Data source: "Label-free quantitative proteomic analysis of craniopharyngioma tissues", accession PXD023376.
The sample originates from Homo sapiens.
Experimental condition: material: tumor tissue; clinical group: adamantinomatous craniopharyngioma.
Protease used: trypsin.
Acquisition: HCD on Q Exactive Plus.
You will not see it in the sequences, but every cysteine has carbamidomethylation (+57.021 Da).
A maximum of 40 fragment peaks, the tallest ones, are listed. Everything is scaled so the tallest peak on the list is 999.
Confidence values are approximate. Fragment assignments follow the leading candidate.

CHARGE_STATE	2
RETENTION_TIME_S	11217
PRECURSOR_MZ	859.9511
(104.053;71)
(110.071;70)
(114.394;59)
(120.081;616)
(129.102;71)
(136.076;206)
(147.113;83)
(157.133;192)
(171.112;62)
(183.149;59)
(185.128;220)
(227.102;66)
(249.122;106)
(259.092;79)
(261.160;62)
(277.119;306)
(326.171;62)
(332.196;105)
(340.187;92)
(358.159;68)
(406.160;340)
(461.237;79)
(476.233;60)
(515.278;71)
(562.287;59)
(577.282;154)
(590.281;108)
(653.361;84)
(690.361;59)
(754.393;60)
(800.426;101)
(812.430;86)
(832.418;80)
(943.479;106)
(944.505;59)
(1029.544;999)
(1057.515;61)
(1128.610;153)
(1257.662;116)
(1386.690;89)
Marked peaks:
y1 +K	147.113
y4 +EAE	476.233
y5 +T	577.282
y6 +L	690.361
y9 +PEL	1029.544
y9²⁺	515.278
y10 +V	1128.610
y11 +E	1257.662
y12 +E	1386.690
b2 +AL	185.128
b3 +F	332.196
b4 +E	461.237
b5 +E	590.281
y1-H2O	129.102
a2	157.133
a5	562.287
PE internal	227.102
FE-CO internal	249.122
EE internal	259.092
LF internal	261.160
FE internal	277.119
EVP internal	326.171
PEL internal	340.187
EEV internal	358.159
FEE internal	406.160
immonium F	120.081
Candidate: ALFEEVPELLTEAEK selected as M+1
Probability: 0.90
Modified residues: none
Elemental formula: C78H124N16O27
Monoisotopic mass: 1716.8822 Da
Order taken from the database: A1-L2, P7-L9, E12-E14